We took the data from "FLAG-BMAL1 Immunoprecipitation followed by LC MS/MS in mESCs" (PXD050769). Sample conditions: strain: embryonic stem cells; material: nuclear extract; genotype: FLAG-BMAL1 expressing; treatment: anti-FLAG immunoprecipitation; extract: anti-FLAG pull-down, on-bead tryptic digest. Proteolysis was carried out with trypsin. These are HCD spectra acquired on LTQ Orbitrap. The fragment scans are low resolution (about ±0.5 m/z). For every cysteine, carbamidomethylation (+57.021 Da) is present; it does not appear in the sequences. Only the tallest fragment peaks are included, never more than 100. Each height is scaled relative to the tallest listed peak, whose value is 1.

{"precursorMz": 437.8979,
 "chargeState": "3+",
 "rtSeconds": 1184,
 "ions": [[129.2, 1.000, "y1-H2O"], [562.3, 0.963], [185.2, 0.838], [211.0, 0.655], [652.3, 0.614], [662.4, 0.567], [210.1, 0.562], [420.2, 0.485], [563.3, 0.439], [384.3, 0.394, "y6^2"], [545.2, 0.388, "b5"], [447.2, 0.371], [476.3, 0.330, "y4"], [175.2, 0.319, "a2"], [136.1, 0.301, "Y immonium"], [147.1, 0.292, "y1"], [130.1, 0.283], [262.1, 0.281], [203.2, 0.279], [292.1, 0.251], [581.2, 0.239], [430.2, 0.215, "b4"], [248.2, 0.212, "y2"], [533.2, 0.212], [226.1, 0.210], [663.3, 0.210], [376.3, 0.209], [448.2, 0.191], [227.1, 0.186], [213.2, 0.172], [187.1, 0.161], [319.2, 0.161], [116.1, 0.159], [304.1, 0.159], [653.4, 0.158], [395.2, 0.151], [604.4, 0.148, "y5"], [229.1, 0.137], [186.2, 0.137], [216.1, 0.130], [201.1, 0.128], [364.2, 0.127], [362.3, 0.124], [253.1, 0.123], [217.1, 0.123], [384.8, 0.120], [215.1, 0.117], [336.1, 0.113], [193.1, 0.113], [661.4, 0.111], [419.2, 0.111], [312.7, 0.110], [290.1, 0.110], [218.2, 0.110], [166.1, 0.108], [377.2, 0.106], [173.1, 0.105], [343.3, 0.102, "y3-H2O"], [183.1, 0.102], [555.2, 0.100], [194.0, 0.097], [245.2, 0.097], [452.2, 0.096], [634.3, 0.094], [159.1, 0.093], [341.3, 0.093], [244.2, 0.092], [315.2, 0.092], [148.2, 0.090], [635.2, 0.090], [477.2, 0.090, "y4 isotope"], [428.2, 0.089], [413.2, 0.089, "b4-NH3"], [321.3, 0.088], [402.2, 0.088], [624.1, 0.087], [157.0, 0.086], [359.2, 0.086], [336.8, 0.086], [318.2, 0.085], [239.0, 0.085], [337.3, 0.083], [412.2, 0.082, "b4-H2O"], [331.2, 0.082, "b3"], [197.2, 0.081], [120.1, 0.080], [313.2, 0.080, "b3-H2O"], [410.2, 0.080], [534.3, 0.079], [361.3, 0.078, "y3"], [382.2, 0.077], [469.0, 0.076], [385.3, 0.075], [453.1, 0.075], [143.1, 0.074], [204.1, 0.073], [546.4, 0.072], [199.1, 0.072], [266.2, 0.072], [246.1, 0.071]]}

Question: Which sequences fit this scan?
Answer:
  DSKVDYKDITK, secure